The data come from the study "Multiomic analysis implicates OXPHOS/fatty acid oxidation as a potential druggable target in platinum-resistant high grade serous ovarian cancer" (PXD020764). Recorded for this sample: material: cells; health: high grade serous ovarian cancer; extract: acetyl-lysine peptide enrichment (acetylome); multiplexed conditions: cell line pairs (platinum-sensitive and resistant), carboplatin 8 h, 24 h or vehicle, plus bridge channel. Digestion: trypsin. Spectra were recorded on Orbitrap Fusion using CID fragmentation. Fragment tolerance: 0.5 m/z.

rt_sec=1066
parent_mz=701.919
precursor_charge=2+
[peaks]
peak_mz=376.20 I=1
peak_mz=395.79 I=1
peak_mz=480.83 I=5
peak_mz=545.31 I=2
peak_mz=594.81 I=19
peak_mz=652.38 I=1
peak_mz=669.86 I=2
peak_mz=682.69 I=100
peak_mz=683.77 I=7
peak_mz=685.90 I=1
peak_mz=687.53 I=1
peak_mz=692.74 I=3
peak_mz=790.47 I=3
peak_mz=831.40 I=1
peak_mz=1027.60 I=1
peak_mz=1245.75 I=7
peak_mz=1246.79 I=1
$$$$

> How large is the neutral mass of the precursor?
1401.823 Da, found by subtracting 1.00728 from the m/z and multiplying the difference by 2.

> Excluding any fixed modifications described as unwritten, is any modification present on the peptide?
Yes. Modification list: acetylation on the N-terminus, acetylation on K5, a TMT 6/10/11-plex tag on K7 and a TMT 6/10/11-plex tag on K8.

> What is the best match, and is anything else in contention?
[Acetyl]-GDVEK[Acetyl]GK[TMT6plex]K[TMT6plex] (0.99)

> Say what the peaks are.
376.20 (y1) | 480.83 (y4 2+) | 594.81 (y6 2+) | 692.74 (prec-H2O 2+) | 790.47 (y3)

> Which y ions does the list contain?
y1, y3, y4 and y6.

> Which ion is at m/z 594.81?
m/z 594.81 represents y6 2+, namely the last 6 residues (VEKGKK), charge 2+.

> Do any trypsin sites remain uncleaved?
1, C-terminal to K7.

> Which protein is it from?
Cytochrome c (CYCS, P99999), residues 2 to 9 (shared; other genes: 2).